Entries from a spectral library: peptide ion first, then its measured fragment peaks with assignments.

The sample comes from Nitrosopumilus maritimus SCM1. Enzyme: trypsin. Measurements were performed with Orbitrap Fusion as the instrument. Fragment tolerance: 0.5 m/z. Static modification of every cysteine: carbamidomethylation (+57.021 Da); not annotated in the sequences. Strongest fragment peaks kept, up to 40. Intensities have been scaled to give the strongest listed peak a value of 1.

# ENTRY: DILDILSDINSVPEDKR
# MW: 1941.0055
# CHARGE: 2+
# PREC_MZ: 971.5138
M/Z Abund Ion
175.1 0.099 y1
201.1 0.280 a2
229.2 0.417 b2
303.3 0.468 y2
342.3 0.200 b3
457.3 0.763 b4
458.3 0.180 b4+i
542.4 0.125 a5
570.4 0.407 b5
571.4 0.126 b5+i
644.4 1.000 y5
645.4 0.343 y5+i
683.4 0.201 b6
684.4 0.089 b6+i
743.5 0.157 y6
744.0 0.079
744.4 0.078
770.5 0.084 b7
830.5 0.147 y7
831.5 0.080 y7+i
857.5 0.116 y15^2 or a8
858.0 0.118
885.6 0.119 b8
944.5 0.324 y8
945.5 0.194 y8+i
963.1 0.111
1057.6 0.220 y9
1058.6 0.167 y9+i
1172.7 0.216 y10
1173.6 0.154 y10+i
1259.7 0.646 y11
1260.7 0.546 y11+i
1261.7 0.120
1372.8 0.471 y12
1373.8 0.471 y12+i
1374.8 0.132
1485.8 0.091 y13
1486.9 0.085 y13+i
1600.9 0.091 y14
1601.9 0.130
Confidence: secure, 99%